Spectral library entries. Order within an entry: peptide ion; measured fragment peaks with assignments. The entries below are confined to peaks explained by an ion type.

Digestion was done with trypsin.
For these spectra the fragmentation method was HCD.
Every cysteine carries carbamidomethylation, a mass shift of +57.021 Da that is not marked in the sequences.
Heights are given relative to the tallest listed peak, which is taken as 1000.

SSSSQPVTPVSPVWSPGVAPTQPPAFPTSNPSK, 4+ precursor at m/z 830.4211
155.081|53 <internal-PG>
159.092|209 <W immonium>
169.097|68 <internal-AP>
169.133|85 <internal-PV-CO>
175.071|54 <b2>
197.128|68 <internal-PV>
254.150|101 <internal-PGV>
266.149|88 <internal-PPA>
298.176|63 <internal-PVT>
309.156|103 <internal-PTQ-H2O>
325.187|100 <internal-QPV>
327.166|150 <internal-PTQ>
331.197|78 <y3>
365.690|61 <y7 2+>
398.202|55 <internal-APTQ>
413.218|68 <internal-PPAF>
459.183|73 <b5-H2O>
477.194|142 <b5>
571.795|1000 <y11 2+>
581.330|56 <internal-PVTPVS>
673.313|67 <b7>
730.372|239 <y7>
734.874|78 <y14 2+>
756.351|56 <b8-H2O>
774.362|204 <b8>
877.441|75 <y8>
896.963|232 <y18 2+>
940.479|52 <y19 2+>
948.483|55 <y9>
970.485|69 <b10>
1045.526|175 <y10>
1057.518|66 <b11>
1142.584|424 <y11>
1253.637|83 <b13>
1468.744|70 <y14>
1526.739|59 <b15>
Confidence in the match: firm, 99%

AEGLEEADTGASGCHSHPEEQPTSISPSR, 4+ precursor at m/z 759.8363
171.113|262 <internal-GL>
173.092|909 <a2>
187.071|122 <internal-EG>
201.087|1000 <b2>
241.081|126 <internal-EE-H2O>
258.108|822 <b3>
259.092|180 <internal-EE>
300.154|104 <internal-EGL>
343.197|352 <a4>
359.204|165 <y3>
371.192|235 <b4>
422.729|316 <y8 2+>
446.236|323 <y4>
484.205|113 <internal-PEEQ>
500.234|126 <b5>
559.319|135 <y5>
646.351|359 <y6>
664.329|180 <y12 2+>
741.333|114 <y21 3+>
747.401|188 <y7>
755.332|334 <parent-H2O 4+>
755.583|573 <parent-NH3 4+>
803.355|381 <y23 3+>
844.451|804 <y8>
846.367|276 <y24 3+>
889.383|533 <y25 3+>
946.086|727 <y27 3+>
972.511|138 <y9>
996.942|189 <y18 2+>
1032.465|145 <y19 2+>
1060.974|251 <y20 2+>
1096.939|173 <b21 2+>
1111.499|126 <y21 2+>
1112.001|200 <y21 2+ 13C>
1327.648|449 <y12>
Confidence in the match: firm, 99%